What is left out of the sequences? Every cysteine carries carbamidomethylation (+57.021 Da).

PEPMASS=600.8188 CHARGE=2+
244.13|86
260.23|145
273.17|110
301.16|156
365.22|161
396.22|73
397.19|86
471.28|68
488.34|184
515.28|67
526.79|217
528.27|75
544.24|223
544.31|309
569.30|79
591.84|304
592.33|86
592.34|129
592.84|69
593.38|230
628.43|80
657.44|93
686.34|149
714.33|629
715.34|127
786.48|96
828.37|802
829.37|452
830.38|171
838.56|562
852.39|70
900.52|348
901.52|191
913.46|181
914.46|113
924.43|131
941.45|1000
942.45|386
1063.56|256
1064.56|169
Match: HYNEGLNIKL, confident, 99%
Molecular formula: C54H85N15O16 | Calculated mass: 1199.6299 Da | Residues whose order the peaks leave open: G5-L6, K9-L10
Marked peaks: y2 260.23, a2 273.17, b2 301.16, b3-H2O 397.19, b8++ 471.28, b4 544.31, parent-H2O++ 591.84, y6 657.44, a6 686.34, b6 714.33, b6 iso1 715.34, y7 786.48, b7 828.37, b7 iso1 829.37, y8 900.52, y8 iso1 901.52, a8 913.46, b8-NH3 924.43, b8 941.45, b8 iso1 942.45, y9 1063.56, y9 iso1 1064.56

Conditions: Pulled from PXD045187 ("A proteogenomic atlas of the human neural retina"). The material is from Homo sapiens. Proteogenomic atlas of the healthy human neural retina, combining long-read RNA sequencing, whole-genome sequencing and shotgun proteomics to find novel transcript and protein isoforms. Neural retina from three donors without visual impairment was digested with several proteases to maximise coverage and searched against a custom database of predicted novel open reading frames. Recorded for this sample: material: neural retina; clinical group: healthy (no visual impairment). The proteins were cleaved with chymotrypsin. Analysis was carried out on timsTOF Pro 2. Low-resolution MS/MS; allow 0.5 m/z on fragment masses.